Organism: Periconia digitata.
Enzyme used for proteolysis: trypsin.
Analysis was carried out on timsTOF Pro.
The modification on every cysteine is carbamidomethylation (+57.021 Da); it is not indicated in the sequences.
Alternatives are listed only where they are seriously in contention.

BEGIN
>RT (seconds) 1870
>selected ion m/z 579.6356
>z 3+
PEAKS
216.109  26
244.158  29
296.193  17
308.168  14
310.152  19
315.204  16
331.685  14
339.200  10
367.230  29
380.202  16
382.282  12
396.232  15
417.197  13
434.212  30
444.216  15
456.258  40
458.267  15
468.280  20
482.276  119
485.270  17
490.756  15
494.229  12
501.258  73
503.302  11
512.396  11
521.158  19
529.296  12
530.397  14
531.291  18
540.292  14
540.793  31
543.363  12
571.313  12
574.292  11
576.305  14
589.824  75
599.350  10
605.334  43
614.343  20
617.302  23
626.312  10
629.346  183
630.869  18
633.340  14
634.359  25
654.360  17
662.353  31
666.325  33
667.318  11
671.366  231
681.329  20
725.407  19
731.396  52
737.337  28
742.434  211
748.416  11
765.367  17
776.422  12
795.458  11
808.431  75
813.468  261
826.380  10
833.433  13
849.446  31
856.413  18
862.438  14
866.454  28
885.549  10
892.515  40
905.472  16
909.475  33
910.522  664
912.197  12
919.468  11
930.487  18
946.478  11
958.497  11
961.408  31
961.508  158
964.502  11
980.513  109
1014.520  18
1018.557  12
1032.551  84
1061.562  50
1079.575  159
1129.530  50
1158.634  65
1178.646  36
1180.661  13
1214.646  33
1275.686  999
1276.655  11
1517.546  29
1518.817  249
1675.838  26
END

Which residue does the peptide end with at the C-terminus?
Residue: lysine (K).

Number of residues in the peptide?
It has 17 residues.

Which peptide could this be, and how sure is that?
AFGWPVVATHGIADAPK
Est. probability: 99%

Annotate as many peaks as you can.
| m/z | ion |
|---|---|
| 296.193 | PVV internal |
| 308.168 | HGI internal |
| 315.204 | y3 |
| 367.230 | PVVA internal |
| 468.280 | PVVAT internal |
| 482.276 | WPVV internal |
| 490.756 | y10++ |
| 501.258 | y5 |
| 531.291 | y11-H2O++ |
| 540.292 | y11++ |
| 589.824 | y12++ |
| 605.334 | PVVATH internal |
| 614.343 | y6 |
| 629.346 | y13-H2O++ |
| 654.360 | b13++ |
| 671.366 | y7 |
| 731.396 | y14++ |
| 808.431 | y8 |
| 833.433 | y16++ |
| 909.475 | y9 |
| 980.513 | y10 |
| 1061.562 | y11-H2O |
| 1079.575 | y11 |
| 1178.646 | y12 |
| 1275.686 | y13 |
| 1518.817 | y15 |

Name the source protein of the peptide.
DJ-1/PfpI domain-containing protein (PDIGIT_LOCUS5503, A0A9W4XI45), residues 32 to 48.

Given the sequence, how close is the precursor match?
Theory gives m/z 579.6421; the error is then -11.3 ppm.